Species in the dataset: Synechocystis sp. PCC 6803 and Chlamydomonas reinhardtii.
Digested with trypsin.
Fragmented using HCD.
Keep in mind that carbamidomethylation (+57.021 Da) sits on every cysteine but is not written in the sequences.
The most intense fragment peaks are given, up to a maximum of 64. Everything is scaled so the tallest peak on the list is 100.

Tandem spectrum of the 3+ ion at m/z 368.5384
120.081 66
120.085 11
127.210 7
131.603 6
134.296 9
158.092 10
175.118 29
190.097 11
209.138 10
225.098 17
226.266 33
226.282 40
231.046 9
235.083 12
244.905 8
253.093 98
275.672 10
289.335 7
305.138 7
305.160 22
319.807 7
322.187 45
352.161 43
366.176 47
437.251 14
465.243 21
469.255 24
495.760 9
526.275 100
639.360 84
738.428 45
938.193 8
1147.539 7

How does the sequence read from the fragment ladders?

The precursor at m/z 368.5384, charge 3+, has a neutral mass of 1102.593 Da.

The y ladder begins at 19.018 (water plus a proton) and is read from the C-terminus:
y1 175.118: +156.100 = R
y2 322.187: +147.069 = F
y3 469.255: +147.068 = F
y4 526.275: +57.020 = G
y5 639.360: +113.085 = L/I
y6 738.428: +99.068 = V
From the end of the y ladder to the whole peptide (MH+): 365.17 = a gap, not read here

b ladder (N-terminus first), start = proton (1.007):
b ion 366.176: +365.169 = a gap, not read here
b ion 465.243: +99.067 = V

That gives <365.169>VLGFFR; these steps do not settle the rest. Any L could be I.

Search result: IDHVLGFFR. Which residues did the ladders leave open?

Gap 365.169 -> IDH (365.170)
Its calculated mass is 1102.592 Da, and the precursor gives 1102.593.

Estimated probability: 99%
Labelled peaks: immonium F (120.081), y1-NH3 (158.092), y1 (175.118), internal DH-CO (225.098), internal DH (253.093), y2-NH3 (305.160), y2 (322.187), internal DHV (352.161), b3 (366.176), a4 (437.251), b4 (465.243), y3 (469.255), y8²⁺ (495.760), y4 (526.275), y5 (639.360), y6 (738.428)